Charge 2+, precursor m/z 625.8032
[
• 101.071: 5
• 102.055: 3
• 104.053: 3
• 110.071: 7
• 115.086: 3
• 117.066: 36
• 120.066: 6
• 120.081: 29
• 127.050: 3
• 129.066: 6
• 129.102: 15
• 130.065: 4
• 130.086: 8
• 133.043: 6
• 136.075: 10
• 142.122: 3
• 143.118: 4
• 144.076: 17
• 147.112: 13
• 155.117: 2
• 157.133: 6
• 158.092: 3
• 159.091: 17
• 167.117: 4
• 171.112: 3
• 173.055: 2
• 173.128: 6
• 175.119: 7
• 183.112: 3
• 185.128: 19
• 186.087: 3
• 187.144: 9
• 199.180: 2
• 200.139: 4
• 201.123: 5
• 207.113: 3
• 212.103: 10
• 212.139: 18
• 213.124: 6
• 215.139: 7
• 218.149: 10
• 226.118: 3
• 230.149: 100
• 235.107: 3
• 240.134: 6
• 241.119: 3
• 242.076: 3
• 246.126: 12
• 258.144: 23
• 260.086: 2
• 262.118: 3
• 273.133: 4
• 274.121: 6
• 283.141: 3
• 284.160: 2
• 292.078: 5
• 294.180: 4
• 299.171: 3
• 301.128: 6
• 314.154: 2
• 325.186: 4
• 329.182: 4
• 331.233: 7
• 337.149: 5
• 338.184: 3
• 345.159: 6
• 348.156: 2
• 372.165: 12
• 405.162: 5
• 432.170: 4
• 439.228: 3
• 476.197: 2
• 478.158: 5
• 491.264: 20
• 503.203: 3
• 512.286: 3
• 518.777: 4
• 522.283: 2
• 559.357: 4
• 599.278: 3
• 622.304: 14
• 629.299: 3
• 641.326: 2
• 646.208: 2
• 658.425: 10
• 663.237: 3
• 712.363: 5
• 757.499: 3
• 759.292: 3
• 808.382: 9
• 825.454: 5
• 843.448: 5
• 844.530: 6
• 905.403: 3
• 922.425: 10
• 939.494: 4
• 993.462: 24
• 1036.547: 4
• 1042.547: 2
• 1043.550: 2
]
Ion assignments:
ion	m/z
imm Q	101.07
imm F	120.08
y1-H2O	129.10
y1-NH3	130.09
a1	143.12
y1	147.11
b1	171.11
a2	230.15
b2-H2O	240.13
b2	258.14
y2	294.18
b3	329.18
y7	808.38
y8-NH3	905.40
y8	922.43
y9	993.46
Sequence: (+57.02)-LSANSQSPDFK
Probability correct: 0.85
Not ruled out: anything else (prob. 0.15)
Modified residues: carbamidomethylation on the N-terminus; Formula: C53H83N15O20; Share of listed intensity explained: 35%; From protein: Coiled-coil domain-containing protein 102B (CCDC102B, Q68D86); Residues: 400-410; Precursor neutral mass: 1249.592 Da; Order taken from the database: S5-D9

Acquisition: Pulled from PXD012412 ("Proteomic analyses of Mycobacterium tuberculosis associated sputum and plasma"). Species listed for the study: Mycobacterium tuberculosis and Homo sapiens. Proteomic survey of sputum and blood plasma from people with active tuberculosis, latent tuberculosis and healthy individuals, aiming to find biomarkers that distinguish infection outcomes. Recorded for this sample: extract: FASP tryptic digest. Digestion was done with trypsin. The measurements used Q Exactive as the mass spectrometer and HCD for fragmentation.